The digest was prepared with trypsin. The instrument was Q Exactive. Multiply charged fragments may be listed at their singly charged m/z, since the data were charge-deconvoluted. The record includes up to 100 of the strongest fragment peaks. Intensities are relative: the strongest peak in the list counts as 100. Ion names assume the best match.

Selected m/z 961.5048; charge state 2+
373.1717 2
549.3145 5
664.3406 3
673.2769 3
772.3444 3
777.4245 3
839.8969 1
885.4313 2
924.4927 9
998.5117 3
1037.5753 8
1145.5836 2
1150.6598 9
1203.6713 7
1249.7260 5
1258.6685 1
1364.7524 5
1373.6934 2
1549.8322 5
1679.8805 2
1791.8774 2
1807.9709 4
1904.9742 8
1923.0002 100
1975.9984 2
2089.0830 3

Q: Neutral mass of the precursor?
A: 1920.995 Da, obtained as 2 × (m/z − 1.00728).

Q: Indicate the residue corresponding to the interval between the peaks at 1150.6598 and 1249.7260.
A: It works out to 99.0662, which fits valine (V) (residue mass 99.0684).

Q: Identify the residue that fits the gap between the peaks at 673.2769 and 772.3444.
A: Peak-to-peak difference 99.0675; matches valine (V), residue mass 99.0684.

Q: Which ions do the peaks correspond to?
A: y4 at 549.3145, y5 at 664.3406, y6 at 777.4245, y7 at 924.4927, y8 at 1037.5753, y9 at 1150.6598, y10 at 1249.7260, y11 at 1364.7524, y13 at 1549.8322, b3 at 373.1717, b6 at 673.2769, b7 at 772.3444, b8 at 885.4313, b9 at 998.5117, b10 at 1145.5836, b11 at 1258.6685, b12 at 1373.6934

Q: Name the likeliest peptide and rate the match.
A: DKEGQDVLLFIDNIFR
Certainty: firm

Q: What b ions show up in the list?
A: b3, b6, b7, b8, b9, b10, b11 and b12.

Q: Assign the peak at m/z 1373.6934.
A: The peak at m/z 1373.6934 is the ion b12, which here means the first 12 residues (DKEGQDVLLFID), charge 1+.